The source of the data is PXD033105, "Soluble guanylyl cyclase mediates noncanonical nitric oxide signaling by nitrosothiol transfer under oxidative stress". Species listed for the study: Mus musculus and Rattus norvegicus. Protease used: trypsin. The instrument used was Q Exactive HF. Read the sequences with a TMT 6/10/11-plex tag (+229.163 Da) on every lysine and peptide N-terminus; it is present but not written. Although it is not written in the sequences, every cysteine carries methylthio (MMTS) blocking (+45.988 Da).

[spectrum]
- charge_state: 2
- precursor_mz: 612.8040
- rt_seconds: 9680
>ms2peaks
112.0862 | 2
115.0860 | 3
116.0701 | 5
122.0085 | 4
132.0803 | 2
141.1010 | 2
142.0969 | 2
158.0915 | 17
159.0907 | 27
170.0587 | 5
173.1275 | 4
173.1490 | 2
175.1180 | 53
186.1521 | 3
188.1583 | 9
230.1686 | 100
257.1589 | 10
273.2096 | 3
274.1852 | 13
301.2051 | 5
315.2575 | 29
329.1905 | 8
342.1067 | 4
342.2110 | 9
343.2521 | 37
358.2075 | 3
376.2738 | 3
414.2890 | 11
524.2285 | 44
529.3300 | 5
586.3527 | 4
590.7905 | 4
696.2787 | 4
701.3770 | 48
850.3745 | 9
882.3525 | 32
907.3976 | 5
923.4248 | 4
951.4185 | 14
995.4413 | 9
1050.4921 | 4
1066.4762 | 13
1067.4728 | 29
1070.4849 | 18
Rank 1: IWGDCTVR
Match confidence: 99%
Molecular formula: C50[13C]4H86N13[15N]O14S2
Monoisotopic mass: 1223.5994 Da
Mass error: -4.8 ppm
Bond coverage: 7 of 7
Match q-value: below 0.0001
Neutral mass: 1223.593 Da
Order not shown by the fragments: none
Labelled peaks: 112.09 = imm(R-NH3), 158.09 = y1-NH3+, 159.09 = imm(W), 175.12 = y1+, 230.17 = cleaved tag, 257.16 = y2-NH3+, 274.19 = y2+, 315.26 = a1+, 343.25 = b1+, 358.21 = y3-NH3+, 524.23 = y4+, 529.33 = b2+, 586.35 = b3+, 696.28 = y6+, 701.38 = b4+, 850.37 = b5+, 882.35 = y7+, 923.42 = a6+, 951.42 = b6+, 1050.49 = b7+